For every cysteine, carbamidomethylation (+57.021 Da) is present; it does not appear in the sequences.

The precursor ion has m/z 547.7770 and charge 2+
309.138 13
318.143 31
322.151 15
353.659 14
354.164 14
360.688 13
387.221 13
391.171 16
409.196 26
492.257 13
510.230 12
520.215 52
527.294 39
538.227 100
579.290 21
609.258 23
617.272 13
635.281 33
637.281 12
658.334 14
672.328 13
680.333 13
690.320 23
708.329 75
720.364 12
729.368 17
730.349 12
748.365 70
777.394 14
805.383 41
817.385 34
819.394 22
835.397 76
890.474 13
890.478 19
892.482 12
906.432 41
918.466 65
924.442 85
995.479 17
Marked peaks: 322.15 -> internal PSH, 387.22 -> y4+, 492.26 -> b5+, 538.23 -> internal PSHSE, 579.29 -> b6+, 635.28 -> internal PSHSEP, 680.33 -> a7+, 690.32 -> b7-H2O+, 708.33 -> b7+, 777.39 -> a8+, 805.38 -> b8+, 890.47 -> a9+, 906.43 -> y9-H2O+, 918.47 -> b9+, 924.44 -> y9+, 995.48 -> y10+
Top hit: VAPSHSEPLSA (confidence 99%)
Mods: none; Calculated monoisotopic mass: 1093.5404 Da; Bonds covered: 7 of 10; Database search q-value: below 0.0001; Neutral mass: 1093.539 Da

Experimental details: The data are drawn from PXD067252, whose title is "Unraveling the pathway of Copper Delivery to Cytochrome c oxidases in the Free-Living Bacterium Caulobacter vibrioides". Species: Caulobacter vibrioides NA1000. Recorded for this sample: strain: NA1000; material: whole cells. The peptides result from digestion with trypsin. MS used: timsTOF Pro.